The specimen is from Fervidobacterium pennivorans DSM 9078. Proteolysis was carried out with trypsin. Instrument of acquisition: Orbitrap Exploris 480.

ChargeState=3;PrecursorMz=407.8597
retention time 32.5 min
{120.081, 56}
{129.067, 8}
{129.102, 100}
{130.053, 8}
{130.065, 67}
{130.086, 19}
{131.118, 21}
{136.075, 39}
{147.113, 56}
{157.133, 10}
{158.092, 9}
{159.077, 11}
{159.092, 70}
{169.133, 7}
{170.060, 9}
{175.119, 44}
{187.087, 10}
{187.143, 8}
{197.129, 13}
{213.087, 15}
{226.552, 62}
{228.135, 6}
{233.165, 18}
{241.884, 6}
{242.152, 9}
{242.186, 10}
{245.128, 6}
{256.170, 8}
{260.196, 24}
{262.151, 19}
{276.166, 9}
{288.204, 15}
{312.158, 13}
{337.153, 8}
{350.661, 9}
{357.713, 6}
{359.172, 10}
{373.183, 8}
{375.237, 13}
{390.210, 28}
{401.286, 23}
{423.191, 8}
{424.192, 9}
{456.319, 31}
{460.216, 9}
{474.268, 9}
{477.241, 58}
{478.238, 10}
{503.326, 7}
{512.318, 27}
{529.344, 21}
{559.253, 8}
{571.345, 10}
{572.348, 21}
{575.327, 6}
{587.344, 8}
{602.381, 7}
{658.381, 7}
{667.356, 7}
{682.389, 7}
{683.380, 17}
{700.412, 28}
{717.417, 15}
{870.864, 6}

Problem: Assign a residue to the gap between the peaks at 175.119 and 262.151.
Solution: For a gap of 87.032, the match is serine (S), with residue mass 87.032.

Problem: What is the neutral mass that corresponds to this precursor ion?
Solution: A neutral mass of 1220.557 Da follows from (m/z − 1.00728) × 3.

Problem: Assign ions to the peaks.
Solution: 175.119 = y1 | 262.151 = y2 | 390.210 = y3 | 477.241 = y4 | 158.092 = b2++ | 559.253 = b4 | 245.128 = y2-NH3 | 373.183 = y3-NH3 | 460.216 = y4-NH3 | 159.092 = W immonium

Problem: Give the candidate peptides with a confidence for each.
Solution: KWDEWSQSR, probability 0.99

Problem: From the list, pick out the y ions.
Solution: y1, y2, y3 and y4.

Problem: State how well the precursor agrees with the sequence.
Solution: Computed m/z 407.8598, giving -0.1 ppm error.

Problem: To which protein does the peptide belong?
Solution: Theronine dehydrogenase-like Zn-dependent dehydrogenase (Ferpe_1637, H9UDV2), residues 58 to 66.

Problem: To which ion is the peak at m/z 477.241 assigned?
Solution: That peak, m/z 477.241, is y4: the last 4 residues (SQSR), charge 1+.